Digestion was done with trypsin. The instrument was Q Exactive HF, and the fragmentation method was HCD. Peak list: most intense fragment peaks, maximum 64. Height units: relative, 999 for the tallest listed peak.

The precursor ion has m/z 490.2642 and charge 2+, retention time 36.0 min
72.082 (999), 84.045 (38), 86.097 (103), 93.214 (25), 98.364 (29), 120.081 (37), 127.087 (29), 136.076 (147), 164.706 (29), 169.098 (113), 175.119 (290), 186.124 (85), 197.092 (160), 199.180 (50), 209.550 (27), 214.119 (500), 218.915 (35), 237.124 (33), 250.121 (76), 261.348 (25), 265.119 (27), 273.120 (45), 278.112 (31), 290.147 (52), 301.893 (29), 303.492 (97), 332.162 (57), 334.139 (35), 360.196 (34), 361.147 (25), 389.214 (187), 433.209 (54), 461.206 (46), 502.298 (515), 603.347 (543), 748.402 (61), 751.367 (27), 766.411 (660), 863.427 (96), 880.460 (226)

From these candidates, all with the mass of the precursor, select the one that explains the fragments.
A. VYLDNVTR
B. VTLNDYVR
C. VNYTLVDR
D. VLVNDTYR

Answer C: VNYTLVDR.

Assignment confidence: very high, 99%
Assigned peaks: 72.08 is imm V; 86.10 is imm L/I; 136.08 is imm Y; 175.12 is y1; 186.12 is a2; 197.09 is b2-NH3; 214.12 is b2; 237.12 is internal YT-CO; 250.12 is internal NY-CO; 265.12 is internal YT; 273.12 is y2-NH3; 278.11 is internal NY; 290.15 is y2; 389.21 is y3; 461.21 is b4-NH3; 502.30 is y4; 603.35 is y5; 748.40 is y6-H2O; 766.41 is y6; 863.43 is y7-NH3; 880.46 is y7